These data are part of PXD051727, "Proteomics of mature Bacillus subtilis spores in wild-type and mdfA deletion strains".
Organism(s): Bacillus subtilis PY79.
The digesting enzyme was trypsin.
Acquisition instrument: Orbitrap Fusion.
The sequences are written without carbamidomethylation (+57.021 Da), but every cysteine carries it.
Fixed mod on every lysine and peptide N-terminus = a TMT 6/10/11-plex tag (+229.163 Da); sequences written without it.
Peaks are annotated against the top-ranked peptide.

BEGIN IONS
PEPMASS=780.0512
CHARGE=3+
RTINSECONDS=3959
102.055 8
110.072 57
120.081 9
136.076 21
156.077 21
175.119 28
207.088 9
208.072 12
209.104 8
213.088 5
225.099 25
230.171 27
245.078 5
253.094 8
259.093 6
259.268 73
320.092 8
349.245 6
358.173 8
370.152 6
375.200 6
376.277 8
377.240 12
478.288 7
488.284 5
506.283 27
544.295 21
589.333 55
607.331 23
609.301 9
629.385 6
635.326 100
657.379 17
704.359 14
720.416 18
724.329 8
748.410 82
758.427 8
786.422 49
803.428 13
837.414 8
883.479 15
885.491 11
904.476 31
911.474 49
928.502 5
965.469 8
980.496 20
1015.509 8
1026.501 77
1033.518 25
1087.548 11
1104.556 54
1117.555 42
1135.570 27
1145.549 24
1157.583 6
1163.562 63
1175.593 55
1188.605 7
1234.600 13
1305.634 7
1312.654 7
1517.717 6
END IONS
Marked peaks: 175.119: y(1); 375.200: y(3); 488.284: y(4); 589.333: y(5); 704.359: y(6); 803.428: y(7); 904.476: y(8); 1033.518: y(9); 1104.556: y(10); 1175.593: y(11); 1312.654: y(12); 377.240: b(1); 506.283: b(2); 635.326: b(3); 748.410: b(4); 911.474: b(5); 1026.501: b(6); 1163.562: b(7); 1234.600: b(8); 1305.634: b(9); 358.173: y(3)-NH3; 1015.509: y(9)-H2O; 1157.583: y(11)-H2O; 1145.549: b(7)-H2O; 1517.717: b(11)-H2O; 349.245: a(1); 478.288: a(2); 607.331: a(3); 720.416: a(4); 883.479: a(5); 1135.570: a(7); 209.104: int(HA); 225.099: int(DH-CO); 253.094: int(DH); 259.093: int(EE); 102.055: Imm-E; 110.072: Imm-H; 120.081: Imm-F; 136.076: Imm-Y; 230.171: cleaved tag
Candidate: FEELYDHAAETVDTIAER
How sure: 0.99
Other candidates: none found
PTMs: only the fixed ones | Calculated monoisotopic mass: 2337.1328 Da | Mass error: -0.4 ppm | Bonds covered: 16 of 17 | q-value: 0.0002 | From protein: Metalloregulation DNA-binding stress protein (mrgA, P37960) | Position in protein: 50-67 | Organism: Bacillus subtilis | Measured neutral mass: 2337.132 Da | Residues the ladder does not order: A16-E17